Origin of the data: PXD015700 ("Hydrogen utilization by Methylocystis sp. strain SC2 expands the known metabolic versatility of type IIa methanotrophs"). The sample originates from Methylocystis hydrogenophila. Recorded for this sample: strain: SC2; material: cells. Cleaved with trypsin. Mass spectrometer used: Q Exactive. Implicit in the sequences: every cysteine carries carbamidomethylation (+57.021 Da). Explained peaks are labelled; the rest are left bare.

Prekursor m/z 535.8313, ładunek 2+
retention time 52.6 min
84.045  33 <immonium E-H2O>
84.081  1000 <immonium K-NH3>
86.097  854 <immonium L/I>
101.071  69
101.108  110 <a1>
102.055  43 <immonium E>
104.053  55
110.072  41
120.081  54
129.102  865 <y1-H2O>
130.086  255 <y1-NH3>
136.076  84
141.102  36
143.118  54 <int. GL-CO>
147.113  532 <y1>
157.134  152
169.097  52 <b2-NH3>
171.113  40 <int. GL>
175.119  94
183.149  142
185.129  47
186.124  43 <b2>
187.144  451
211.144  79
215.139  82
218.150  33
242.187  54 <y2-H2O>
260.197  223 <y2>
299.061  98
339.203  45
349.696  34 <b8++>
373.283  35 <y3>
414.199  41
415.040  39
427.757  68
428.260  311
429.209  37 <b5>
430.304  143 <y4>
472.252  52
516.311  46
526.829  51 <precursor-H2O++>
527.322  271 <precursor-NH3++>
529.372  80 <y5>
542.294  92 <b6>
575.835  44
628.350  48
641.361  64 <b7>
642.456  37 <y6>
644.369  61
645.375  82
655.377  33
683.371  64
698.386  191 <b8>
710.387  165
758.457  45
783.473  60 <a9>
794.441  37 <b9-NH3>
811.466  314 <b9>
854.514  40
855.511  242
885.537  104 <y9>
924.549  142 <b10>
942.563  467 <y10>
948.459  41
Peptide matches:
  KGGGEIVGLLK, probability 99%
Modifications: none; Chemical formula: C48H87N13O14; Mass error: -1.4 ppm; Share of listed intensity explained: 68%; Bond coverage: 8 of 10; Precursor neutral mass: 1069.648 Da; Order not fixed by the main ion series: G3-E5